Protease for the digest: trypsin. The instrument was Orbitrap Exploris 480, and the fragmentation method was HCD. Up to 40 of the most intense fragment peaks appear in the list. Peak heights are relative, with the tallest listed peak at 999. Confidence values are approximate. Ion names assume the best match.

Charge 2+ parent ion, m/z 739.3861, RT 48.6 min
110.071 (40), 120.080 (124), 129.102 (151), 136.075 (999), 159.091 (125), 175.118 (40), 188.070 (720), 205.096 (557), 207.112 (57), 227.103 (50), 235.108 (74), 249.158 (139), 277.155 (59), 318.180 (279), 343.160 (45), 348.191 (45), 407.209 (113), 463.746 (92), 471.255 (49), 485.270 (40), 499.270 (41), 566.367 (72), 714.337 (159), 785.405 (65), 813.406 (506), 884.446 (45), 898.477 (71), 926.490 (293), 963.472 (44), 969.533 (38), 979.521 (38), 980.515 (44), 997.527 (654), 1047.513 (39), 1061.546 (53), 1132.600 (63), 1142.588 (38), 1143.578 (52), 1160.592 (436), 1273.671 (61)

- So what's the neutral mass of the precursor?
  That works out to 1476.758 Da: (m/z − 1.00728) × 2.

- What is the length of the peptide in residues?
  The peptide has 13 residues.

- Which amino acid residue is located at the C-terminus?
  That is tryptophan (W).

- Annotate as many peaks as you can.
  136.075 imm(Y)
159.091 imm(W)
205.096 y1
207.112 internal AY-28
235.108 internal AY
249.158 internal YI-28
277.155 internal YI
318.180 y2
343.160 internal ENV
348.191 internal IAY
407.209 b8(2+)
463.746 b9(2+)
471.255 b4
499.270 b10(2+)
714.337 b7
813.406 b8
926.490 b9
969.533 a10
979.521 b10-18
997.527 b10
1132.600 a11
1142.588 b11-18
1160.592 b11
1273.671 b12

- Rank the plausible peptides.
  KENVGGEVIAYIW
Estimated confidence: 99%